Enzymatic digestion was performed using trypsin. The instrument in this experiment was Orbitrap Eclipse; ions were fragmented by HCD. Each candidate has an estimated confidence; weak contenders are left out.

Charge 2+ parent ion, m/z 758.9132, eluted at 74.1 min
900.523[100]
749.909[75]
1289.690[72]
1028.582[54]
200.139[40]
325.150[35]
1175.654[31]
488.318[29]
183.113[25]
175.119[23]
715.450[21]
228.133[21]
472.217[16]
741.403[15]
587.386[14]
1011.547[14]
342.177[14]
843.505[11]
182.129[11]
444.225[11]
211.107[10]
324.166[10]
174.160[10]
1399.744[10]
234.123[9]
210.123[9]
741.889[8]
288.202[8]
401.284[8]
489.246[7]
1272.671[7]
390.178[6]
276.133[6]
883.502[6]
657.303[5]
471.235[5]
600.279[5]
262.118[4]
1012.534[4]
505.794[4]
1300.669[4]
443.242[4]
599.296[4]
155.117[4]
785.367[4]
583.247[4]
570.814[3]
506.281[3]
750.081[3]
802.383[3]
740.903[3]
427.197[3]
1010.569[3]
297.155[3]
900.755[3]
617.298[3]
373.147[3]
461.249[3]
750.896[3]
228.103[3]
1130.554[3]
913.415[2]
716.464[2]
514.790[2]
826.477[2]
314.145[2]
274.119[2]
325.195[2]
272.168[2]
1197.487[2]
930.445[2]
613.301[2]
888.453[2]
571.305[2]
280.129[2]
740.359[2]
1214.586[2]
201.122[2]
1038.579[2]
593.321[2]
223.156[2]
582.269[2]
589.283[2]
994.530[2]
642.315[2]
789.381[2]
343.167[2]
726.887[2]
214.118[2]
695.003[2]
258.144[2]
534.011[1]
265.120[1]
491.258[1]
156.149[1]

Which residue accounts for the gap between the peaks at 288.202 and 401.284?
The gap comes to 113.082. The residue that fits is leucine or isoleucine (L/I), residue mass 113.084.

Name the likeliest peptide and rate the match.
{"QVNFQGQQVSLIR": "confident"}

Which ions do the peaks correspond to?
175.119 is y1 | 288.202 is y2 | 401.284 is y3 | 488.318 is y4 | 587.386 is y5 | 715.450 is y6 | 843.505 is y7 | 900.523 is y8 | 1028.582 is y9 | 514.790 is y9 2+ | 1175.654 is y10 | 1289.690 is y11 | 228.133 is b2 | 342.177 is b3 | 489.246 is b4 | 617.298 is b5 | 802.383 is b7 | 930.445 is b8 | 826.477 is y7-NH3 | 883.502 is y8-NH3 | 1010.569 is y9-H2O | 1011.547 is y9-NH3 | 505.794 is y9-H2O 2+ | 506.281 is y9-NH3 2+ | 1272.671 is y11-NH3 | 210.123 is b2-H2O | 211.107 is b2-NH3 | 324.166 is b3-H2O | 325.150 is b3-NH3 | 471.235 is b4-H2O | 472.217 is b4-NH3 | 599.296 is b5-H2O | 600.279 is b5-NH3 | 657.303 is b6-NH3 | 785.367 is b7-NH3 | 913.415 is b8-NH3 | 200.139 is a2 | 461.249 is a4 | 749.909 is parent-H2O 2+ | 183.113 is int SL-H2O | 201.122 is int SL | 214.118 is int VN | 234.123 is int NF-CO | 262.118 is int NF | 276.133 is int FQ | 314.145 is int QGQ | 390.178 is int NFQ

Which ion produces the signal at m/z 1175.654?
The annotation at m/z 1175.654 is y10, which stands for the last 10 residues (FQGQQVSLIR), charge 1+.

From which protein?
Calpain-1 catalytic subunit (I79_024883, G3ILW1), residues 281 to 293 (not unique: other genes encoding it, 1).

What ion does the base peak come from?
It is y8 at m/z 900.523: the last 8 residues (GQQVSLIR), charge 1+.